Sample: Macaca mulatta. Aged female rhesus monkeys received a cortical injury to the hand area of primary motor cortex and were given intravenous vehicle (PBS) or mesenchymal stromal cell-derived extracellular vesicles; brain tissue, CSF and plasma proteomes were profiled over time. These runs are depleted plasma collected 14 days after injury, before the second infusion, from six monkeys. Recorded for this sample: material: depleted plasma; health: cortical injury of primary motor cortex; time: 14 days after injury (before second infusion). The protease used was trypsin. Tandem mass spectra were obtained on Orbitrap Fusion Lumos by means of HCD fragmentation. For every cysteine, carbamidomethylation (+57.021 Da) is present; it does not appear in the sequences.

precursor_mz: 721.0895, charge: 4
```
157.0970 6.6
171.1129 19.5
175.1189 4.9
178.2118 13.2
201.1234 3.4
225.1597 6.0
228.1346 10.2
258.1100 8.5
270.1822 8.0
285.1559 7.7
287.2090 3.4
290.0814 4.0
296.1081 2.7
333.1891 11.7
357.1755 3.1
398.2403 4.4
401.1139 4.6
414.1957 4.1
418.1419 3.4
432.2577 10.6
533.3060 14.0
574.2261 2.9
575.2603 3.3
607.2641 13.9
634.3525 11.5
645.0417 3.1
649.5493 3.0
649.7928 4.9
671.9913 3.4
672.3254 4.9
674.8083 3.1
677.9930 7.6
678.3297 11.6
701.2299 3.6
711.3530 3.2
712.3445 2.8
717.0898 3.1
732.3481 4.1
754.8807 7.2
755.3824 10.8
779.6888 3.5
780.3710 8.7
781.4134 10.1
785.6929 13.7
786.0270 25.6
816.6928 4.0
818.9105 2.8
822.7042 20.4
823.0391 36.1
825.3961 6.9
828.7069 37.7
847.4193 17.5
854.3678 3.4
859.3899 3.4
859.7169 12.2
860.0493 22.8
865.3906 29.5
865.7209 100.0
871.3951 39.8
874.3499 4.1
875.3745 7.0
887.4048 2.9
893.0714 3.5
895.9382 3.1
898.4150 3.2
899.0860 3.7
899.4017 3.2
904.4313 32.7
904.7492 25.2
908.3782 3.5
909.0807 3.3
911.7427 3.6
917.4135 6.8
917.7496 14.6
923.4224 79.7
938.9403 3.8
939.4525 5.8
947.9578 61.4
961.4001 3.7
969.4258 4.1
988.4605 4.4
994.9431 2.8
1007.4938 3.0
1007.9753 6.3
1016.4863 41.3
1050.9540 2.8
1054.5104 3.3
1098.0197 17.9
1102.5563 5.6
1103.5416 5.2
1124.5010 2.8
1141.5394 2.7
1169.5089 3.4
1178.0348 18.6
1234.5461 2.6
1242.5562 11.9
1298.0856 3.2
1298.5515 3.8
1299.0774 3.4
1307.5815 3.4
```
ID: LGVQECYHSNGQSYRGTYFTTVTGR (confident, 99%)
Mods: only the fixed ones
Calculated mass: 2880.3249 Da
Share of listed intensity explained: 52%
Bond coverage: 18 of 24
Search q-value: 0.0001
Measured neutral mass: 2880.329 Da
Assignments:
y24^3: 923.4224
y17^2: 947.9578
y18^2: 1016.4863
y22^3: 871.3951
y21^3: 828.7069
y20^3 isotope: 786.0270
b2: 171.1129
y20^2: 1178.0348
y19^2: 1098.0197
y15^2: 847.4193
y5: 533.3060
y20^3: 785.6929
y21^2: 1242.5562
y3: 333.1891
y18^3 isotope: 678.3297
y6: 634.3525
y13^2 isotope: 755.3824
y4: 432.2577
internal VQ: 228.1346
internal QE: 258.1100
b3: 270.1822
internal GVQ: 285.1559
y18^3: 677.9930
y13^2: 754.8807
internal GV: 157.0970
y18-17^2: 1007.9753
y17-17^2: 939.4525
y10: 1102.5563
y1: 175.1189
b4: 398.2403
b17^2: 969.4258
y19^3: 732.3481
internal EC: 290.0814
internal QEC: 418.1419
internal TV: 201.1234
internal VQE: 357.1755
b19^2: 1124.5010
y14^2: 818.9105